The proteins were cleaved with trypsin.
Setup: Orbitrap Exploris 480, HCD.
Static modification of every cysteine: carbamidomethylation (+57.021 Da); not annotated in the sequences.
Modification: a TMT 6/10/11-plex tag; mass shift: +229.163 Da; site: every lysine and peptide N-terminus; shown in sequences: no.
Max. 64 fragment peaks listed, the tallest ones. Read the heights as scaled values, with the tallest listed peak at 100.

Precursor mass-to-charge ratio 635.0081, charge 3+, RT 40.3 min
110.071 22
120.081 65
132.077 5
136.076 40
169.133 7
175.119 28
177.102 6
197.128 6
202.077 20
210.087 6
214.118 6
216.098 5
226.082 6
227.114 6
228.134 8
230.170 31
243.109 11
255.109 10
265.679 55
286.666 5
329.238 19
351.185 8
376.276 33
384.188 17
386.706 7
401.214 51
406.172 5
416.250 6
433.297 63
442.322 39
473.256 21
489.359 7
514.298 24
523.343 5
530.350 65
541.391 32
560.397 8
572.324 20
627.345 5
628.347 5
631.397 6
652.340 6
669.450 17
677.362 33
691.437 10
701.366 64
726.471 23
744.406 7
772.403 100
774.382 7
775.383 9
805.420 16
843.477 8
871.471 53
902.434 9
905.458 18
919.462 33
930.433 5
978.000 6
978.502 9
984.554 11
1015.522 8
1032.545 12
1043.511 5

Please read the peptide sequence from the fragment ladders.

The precursor is at m/z 635.0081, its charge is 3+, and its neutral mass is 1902.002 Da.

y-ion series, C-terminus onward, starting at 19.018 (water plus a proton):
y1 175.119: +156.101 = R
y3 401.214: +226.095 = a gap that fits E + P (order open)
y4 514.298: +113.084 = L/I
y5 677.362: +163.064 = Y
y6 805.420: +128.058 = Q
y7 919.462: +114.042 = N
y8 1032.545: +113.083 = L/I
From the final y ion to the full peptide (MH+): 870.46 = a gap, left open

b ions, from the N-terminus, starting at a proton (1.007):
b2 473.256: +472.249 = a gap that fits D + Q, or E + N, or G + W, after taking off the terminal +229.16 (order open)
b3 572.324: +99.068 = V
b4 701.366: +129.042 = E
b5 772.403: +71.037 = A
b6 871.471: +99.068 = V
b7 984.554: +113.083 = L/I

Together the steps give [472.249]VEAVLNQYL[226.095]R, with each open stretch written as its mass. Each L may be isoleucine.

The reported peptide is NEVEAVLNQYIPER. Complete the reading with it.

The gap of 472.249 is [TMT6plex]-NE, calculated 472.248.
The gap of 226.095 is PE, calculated 226.095.
Total: 1902.005 Da calculated, 1902.002 Da from the precursor.

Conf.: 0.99
Peak assignments:
y1	175.12
y3	401.21
y4	514.30
y5	677.36
y6	805.42
y7	919.46
y8	1032.55
b2	473.26
b3	572.32
b4	701.37
b5	772.40
b6	871.47
b7	984.55
y3-NH3	384.19
y7-NH3	902.43
y8-NH3	1015.52
a5	744.41
a6	843.48
int. LN	228.13
int. NQ	243.11
int. NQY	406.17
imm. Y	136.08
intact tag	230.17